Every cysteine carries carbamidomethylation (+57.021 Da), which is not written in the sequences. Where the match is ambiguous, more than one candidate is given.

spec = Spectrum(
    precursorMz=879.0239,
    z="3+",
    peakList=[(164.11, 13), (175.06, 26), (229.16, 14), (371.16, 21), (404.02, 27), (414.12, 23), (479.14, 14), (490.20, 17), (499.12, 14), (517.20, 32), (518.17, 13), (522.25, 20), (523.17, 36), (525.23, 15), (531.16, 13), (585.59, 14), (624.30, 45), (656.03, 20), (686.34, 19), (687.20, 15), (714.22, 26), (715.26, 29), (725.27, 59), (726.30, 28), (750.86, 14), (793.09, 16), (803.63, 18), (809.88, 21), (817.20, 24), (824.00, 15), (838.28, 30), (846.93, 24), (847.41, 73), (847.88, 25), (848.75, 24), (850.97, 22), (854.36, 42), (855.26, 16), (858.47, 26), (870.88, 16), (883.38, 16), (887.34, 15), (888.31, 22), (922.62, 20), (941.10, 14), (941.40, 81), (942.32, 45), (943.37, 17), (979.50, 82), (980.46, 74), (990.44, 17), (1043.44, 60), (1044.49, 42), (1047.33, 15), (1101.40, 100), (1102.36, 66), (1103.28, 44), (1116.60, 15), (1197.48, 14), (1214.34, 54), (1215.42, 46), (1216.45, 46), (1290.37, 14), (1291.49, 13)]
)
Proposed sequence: LDSSNPSADCCTILCSETTGCMR [almost certain]
Theoretical neutral mass: 2634.0488 Da; Precursor mass error: +0.4 ppm; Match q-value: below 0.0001; Protein: OpcA protein (Tery_0685, Q118F2); Neutral mass: 2634.050 Da
Assignments:
mz,ion
175.06,y(1)
523.17,y(4)
624.30,y(5)
725.27,y(6)
854.36,y(7)
941.40,y(8)
1101.40,y(9)
1214.34,y(10)
715.26,y(12)^2
229.16,b(2)
517.20,b(5)
887.34,b(9)
1047.33,b(10)
847.88,b(15)^2
1197.48,y(10)-NH3
499.12,b(5)-H2O
518.17,b(5) M+1
726.30,y(6) M+1
855.26,y(7) M+1
942.32,y(8) M+1
1102.36,y(9) M+1
1215.42,y(10) M+1

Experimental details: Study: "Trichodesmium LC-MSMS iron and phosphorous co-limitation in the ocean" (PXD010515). The origin of the sample is Trichodesmium erythraeum IMS101. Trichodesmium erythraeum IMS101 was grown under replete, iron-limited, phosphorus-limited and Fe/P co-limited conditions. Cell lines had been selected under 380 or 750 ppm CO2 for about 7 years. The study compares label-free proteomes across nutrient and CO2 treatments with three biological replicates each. Proteins extracted, embedded in polyacrylamide tube gel, reduced, alkylated, trypsin digested, peptides extracted; label-free LC-MS/MS on Orbitrap Fusion. Sample conditions: strain: IMS101. The protease here was trypsin. Instrument = Orbitrap Fusion. The fragment scans are low resolution (about ±0.5 m/z).